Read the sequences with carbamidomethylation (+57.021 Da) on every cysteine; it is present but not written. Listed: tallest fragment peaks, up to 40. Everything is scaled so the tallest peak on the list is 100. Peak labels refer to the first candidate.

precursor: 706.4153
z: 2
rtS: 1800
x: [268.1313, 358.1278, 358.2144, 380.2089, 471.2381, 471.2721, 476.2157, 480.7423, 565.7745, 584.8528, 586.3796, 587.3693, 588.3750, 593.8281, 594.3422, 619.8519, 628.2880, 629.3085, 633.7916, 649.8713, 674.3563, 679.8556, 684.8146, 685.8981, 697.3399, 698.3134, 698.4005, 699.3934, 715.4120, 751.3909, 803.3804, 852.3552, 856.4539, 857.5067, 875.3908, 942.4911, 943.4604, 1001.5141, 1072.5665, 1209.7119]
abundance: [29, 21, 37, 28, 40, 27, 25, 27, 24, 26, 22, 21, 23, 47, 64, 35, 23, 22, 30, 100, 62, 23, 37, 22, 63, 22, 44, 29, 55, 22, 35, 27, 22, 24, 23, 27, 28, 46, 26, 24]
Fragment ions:
ion	m/z
y6(2+)	358.2144
y8-18(2+)	471.2381
y5	586.3796
y11(2+)	649.8713
y6-17	698.4005
y6	715.4120
y9	1072.5665
Candidate peptides:
1. ILIIEDEAAIRR - fairly confident
Mods: none; Calculated mass: 1410.8195 Da; Error: -2.4 ppm; Explained intensity: 24%; Bond coverage: 4 of 11; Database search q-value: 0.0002; Observed mass: 1410.816 Da; Stretches of unproven order: I4-D6, A8-R12

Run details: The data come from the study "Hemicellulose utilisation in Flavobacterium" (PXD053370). Origin (species): Flavobacterium sp. F52. The sample: material: whole cells; medium: minimal A medium with glucose. Proteins were cut into peptides with trypsin. The peptides were measured on Orbitrap Fusion.